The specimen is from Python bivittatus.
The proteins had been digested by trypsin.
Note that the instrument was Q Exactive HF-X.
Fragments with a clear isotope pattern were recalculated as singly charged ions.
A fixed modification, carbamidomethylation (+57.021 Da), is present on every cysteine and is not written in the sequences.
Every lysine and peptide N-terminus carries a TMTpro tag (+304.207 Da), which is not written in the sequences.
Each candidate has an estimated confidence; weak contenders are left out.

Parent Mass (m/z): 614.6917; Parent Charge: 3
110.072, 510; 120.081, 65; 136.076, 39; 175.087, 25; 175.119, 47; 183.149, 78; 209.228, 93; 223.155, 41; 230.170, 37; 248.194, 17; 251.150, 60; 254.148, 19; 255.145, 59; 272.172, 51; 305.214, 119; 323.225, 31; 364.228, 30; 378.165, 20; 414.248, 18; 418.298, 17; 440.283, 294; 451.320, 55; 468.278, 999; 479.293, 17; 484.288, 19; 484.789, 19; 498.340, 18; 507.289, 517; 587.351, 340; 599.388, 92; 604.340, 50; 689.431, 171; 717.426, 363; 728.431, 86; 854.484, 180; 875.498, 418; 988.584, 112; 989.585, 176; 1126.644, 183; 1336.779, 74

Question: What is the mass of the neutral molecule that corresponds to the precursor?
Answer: 1841.053 Da, which is the difference m/z − 1.00728 multiplied by 3.

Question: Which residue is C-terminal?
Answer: R = arginine.

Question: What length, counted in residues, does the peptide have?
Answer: 12 residues.

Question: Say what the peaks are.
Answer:
| m/z | ion |
|---|---|
| 175.12 | y1 +R |
| 272.17 | y2 +P |
| 498.34 | y4 +LL |
| 599.39 | y5 +T |
| 728.43 | y6 +E |
| 875.50 | y7 +F |
| 988.58 | y8 +L |
| 507.29 | b1 +W[Oxidation] |
| 604.34 | b2 +P |
| 717.43 | b3 +I |
| 854.48 | b4 +H |
| 484.29 | b5^2 +L |
| 255.15 | y2-NH3 |
| 479.29 | a1 |
| 689.43 | a3 |
| 223.16 | internal IH-CO |
| 251.15 | internal IH |
| 378.17 | internal FET |
| 110.07 | H immonium |
| 120.08 | F immonium |
| 305.21 | tag ion |
| 484.79 | b5^2 iso1 |

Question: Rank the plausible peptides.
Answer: W[Oxidation]PIHLFETLLPR
Reliability: fairly high

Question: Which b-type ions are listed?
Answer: b1, b2, b3, b4 and b5.